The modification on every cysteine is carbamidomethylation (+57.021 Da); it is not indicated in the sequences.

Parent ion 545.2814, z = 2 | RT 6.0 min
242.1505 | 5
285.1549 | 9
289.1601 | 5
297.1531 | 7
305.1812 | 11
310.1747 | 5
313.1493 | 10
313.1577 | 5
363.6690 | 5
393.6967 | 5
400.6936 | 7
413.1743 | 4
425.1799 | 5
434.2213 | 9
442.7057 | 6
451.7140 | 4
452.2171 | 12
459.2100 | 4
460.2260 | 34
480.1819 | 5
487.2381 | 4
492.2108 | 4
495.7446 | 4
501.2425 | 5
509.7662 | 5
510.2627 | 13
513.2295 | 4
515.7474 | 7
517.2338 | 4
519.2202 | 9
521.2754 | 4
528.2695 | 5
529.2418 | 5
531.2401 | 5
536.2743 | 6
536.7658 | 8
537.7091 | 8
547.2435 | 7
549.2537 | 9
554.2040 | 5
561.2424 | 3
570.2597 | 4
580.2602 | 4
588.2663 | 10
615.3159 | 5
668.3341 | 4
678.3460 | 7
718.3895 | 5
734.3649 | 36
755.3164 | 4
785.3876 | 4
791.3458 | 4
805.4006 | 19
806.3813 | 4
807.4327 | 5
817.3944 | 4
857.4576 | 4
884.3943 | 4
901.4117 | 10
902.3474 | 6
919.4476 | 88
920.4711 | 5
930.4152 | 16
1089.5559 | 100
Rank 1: AVNAGKDESAK, probability 99%
PTMs: none | Calculated monoisotopic mass: 1088.5462 Da | Species: Caulobacter vibrioides | Stretches of unproven order: G5-K6, S9-K11
Ions assigned: 305.1812 -> y3, 434.2213 -> y4, 549.2537 -> y5, 734.3649 -> y7, 805.4006 -> y8, 919.4476 -> y9, 460.2260 -> y9^2+, 509.7662 -> y10^2+, 285.1549 -> b3, 785.3876 -> b8, 531.2401 -> y5-H2O, 451.7140 -> y9-NH3^2+, 501.2425 -> y10-NH3^2+, 536.2743 -> prec-H2O^2+, 536.7658 -> prec-NH3^2+, 1089.5559 -> prec

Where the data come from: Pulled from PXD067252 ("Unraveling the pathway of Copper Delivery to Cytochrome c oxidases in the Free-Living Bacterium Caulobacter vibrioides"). Sampled organism(s): Caulobacter vibrioides NA1000. Recorded for this sample: strain: NA1000; material: whole cells. Proteolytic enzyme: trypsin. For these measurements the instrument was timsTOF Pro.